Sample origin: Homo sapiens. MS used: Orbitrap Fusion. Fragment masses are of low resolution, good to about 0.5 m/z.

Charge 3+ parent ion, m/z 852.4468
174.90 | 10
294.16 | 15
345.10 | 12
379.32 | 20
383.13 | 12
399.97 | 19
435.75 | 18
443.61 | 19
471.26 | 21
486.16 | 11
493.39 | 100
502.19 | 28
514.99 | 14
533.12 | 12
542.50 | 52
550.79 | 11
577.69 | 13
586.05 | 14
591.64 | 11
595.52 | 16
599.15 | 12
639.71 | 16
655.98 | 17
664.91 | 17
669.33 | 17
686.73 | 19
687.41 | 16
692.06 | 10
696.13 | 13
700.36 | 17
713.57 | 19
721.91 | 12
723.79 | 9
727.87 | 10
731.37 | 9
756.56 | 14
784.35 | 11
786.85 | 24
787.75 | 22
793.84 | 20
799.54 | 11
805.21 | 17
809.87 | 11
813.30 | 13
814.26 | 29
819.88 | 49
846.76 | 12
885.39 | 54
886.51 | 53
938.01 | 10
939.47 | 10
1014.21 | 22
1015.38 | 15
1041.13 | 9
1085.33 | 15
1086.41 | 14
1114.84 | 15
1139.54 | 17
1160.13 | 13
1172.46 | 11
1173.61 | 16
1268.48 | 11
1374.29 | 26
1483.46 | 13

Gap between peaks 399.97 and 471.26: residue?
The separation is 71.29, consistent with alanine (A) at residue mass 71.04.

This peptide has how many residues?
20 residues in total.

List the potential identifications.
- [+229.1629]-K[+229.1629]TS[+79.9663]LDVSNSAEPGFLAPGAR, 85%
- [+229.1629]-K[+229.1629]T[+79.9663]SLDVSNSAEPGFLAPGAR, 15%

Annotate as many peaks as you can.
174.90 = y(1), 399.97 = y(4), 471.26 = y(5), 731.37 = y(7), 885.39 = y(9), 1014.21 = y(10), 1085.33 = y(11), 1172.46 = y(12), 687.41 = y(14)^2+, 294.16 = b(1)^2+, 591.64 = b(6)^2+, 383.13 = y(4)-NH3, 379.32 = b(3)-H3PO4^2+, 435.75 = b(4)-H3PO4^2+, 493.39 = b(5)-H3PO4^2+, 786.85 = b(11)-H3PO4^2+, 542.50 = b(5)^2+ or b(6)-H3PO4^2+, 819.88 = p-H3PO4^3+, 1015.38 = y(10) M+1

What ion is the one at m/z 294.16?
m/z 294.16 is labelled b(1)^2+, which refers to the first residue (K), charge 2+.

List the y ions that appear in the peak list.
y1, y4, y5, y7, y9, y10, y11, y12 and y14.